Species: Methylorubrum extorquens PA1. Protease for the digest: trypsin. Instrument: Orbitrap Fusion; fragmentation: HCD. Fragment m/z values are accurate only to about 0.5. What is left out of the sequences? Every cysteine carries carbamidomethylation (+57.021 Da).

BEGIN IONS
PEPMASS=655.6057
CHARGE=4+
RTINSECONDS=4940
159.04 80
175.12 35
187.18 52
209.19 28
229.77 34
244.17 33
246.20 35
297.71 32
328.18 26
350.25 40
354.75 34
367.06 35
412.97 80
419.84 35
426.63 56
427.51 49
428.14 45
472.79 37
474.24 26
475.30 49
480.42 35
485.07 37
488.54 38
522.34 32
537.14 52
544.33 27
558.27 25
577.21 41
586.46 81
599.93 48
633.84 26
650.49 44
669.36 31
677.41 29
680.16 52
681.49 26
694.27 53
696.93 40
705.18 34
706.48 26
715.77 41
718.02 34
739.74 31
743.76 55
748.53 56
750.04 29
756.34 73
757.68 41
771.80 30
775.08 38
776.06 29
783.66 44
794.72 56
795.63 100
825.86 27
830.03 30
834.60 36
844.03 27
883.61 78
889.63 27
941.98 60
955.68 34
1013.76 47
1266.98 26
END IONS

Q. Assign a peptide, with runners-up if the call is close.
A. IVHGALDRLPVLPEWQDASYLAR (almost certain)

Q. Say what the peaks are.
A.
immonium W 159.04
y1 175.12
y2 246.20
b3 350.25
b9++ 488.54
y4 522.34
b11++ 586.46
b12-H2O++ 633.84
y17+++ 677.41
y6 680.16
b7 706.48
b14++ 756.34
y20+++ 757.68
y7 795.63